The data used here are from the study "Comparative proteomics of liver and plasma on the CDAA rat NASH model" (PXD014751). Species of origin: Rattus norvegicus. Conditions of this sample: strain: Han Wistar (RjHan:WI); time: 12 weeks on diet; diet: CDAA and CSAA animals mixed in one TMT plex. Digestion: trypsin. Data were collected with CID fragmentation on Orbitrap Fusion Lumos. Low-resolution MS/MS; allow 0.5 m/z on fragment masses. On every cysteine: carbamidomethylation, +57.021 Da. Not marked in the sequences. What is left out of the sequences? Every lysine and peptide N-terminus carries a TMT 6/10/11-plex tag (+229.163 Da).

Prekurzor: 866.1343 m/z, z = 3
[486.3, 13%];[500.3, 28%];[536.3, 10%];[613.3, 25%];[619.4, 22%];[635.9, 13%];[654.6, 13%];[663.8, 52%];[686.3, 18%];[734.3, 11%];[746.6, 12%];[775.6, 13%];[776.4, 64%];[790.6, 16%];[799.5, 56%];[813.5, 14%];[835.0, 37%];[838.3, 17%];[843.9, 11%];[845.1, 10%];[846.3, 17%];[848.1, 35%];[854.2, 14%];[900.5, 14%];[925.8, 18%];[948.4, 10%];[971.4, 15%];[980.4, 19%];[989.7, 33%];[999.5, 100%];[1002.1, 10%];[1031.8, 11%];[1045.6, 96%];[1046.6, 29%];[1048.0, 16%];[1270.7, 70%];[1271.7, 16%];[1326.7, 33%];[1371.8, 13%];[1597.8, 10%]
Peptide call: RAQEEGVPETPQPLTDAFLLR
Chance of being right: 0.99
Other candidates: none in contention
Calculated mass: 2595.3860 Da
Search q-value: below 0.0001
Taxon: Rattus norvegicus
Precursor neutral mass: 2595.381 Da
Order not shown by the fragments: R1-G6, P8-E9, P11-Q12, L14-T15, A17-R21
What each peak is:
619.4: y5
734.3: y6
948.4: y8
1045.6: y9
1270.7: y11
635.9: y11++
1371.8: y12
686.3: y12++
1597.8: y14
799.5: y14++
900.5: b6
999.5: b7
500.3: b7++
613.3: b9++
1326.7: b10
663.8: b10++
776.4: b12++
989.7: b16++
790.6: y14-H2O++
1046.6: y9 13C
1271.7: y11 13C